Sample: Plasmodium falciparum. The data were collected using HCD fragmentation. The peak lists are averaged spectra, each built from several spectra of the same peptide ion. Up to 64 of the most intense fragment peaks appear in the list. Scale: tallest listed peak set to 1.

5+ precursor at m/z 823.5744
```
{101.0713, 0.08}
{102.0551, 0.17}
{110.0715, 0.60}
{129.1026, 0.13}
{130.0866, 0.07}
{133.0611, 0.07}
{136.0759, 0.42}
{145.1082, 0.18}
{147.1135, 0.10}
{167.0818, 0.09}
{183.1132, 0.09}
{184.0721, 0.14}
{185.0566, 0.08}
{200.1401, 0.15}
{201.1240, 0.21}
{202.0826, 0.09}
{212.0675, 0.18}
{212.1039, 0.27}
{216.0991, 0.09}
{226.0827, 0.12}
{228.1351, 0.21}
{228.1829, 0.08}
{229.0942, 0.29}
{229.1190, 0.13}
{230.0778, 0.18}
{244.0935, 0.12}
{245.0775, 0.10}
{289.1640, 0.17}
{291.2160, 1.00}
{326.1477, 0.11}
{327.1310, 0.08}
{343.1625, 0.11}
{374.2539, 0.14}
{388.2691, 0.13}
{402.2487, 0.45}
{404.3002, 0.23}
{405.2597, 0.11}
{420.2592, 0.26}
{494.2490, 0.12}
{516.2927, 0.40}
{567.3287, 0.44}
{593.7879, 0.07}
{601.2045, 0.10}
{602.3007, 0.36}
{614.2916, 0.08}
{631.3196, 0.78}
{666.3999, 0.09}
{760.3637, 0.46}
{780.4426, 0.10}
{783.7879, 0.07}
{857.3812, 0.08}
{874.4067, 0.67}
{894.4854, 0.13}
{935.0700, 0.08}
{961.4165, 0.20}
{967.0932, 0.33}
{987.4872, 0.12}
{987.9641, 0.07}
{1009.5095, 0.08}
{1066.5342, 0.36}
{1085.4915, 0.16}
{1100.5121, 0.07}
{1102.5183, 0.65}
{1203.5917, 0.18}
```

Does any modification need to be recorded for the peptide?
Yes; an iTRAQ 4-plex tag on the N-terminus, carbamidomethylation on C14 and an iTRAQ 4-plex tag on K34.

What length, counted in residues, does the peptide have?
34 residues in total.

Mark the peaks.
291.2160: y1 +K(itraq4); 420.2592: y2 +E; 567.3287: y3 +F; 666.3999: y4 +V; 780.4426: y5 +N; 894.4854: y6 +N; 1009.5095: y7 +D; 1066.5342: y8 +G; 1203.5917: y9 +H; 602.3007: y9^2; 967.0932: y24^3; 289.1640: b2 +(itraq4)-GS; 402.2487: b3 +I; 516.2927: b4 +N; 631.3196: b5 +D; 760.3637: b6 +E; 874.4067: b7 +N; 987.4872: b8 +L; 1102.5183: b9 +D; 593.7879: y9-NH3^2; 614.2916: b5-NH3; 857.3812: b7-NH3; 1085.4915: b9-NH3; 374.2539: a3; 183.1132: SI-H2O internal; 184.0721: NS-H2O internal; 200.1401: IN-CO internal; 201.1240: SI internal; 202.0826: NS internal; 212.1039: PN internal; 216.0991: EN-CO internal; 226.0827: EN-H2O internal; 228.1351: IN internal; 229.0942: NN internal; 229.1190: LD internal; 230.0778: ND internal; 244.0935: EN internal; 245.0775: DE internal; 326.1477: PNN internal; 343.1625: IND internal; 601.2045: PNNC(cam)D internal; 102.0551: Imm-E; 110.0715: Imm-H; 145.1082: tag ion

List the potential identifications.
(itraq4)-GSINDENLDIPNNC(cam)DTSHNNNNNSIHGDNNVFEK(itraq4)
Est. probability: 99%

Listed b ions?
b2, b3, b4, b5, b6, b7, b8 and b9.

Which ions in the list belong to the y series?
y1, y2, y3, y4, y5, y6, y7, y8, y9 and y24.

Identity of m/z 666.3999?
That peak, m/z 666.3999, is y4: the last 4 residues (VFEK), charge 1+.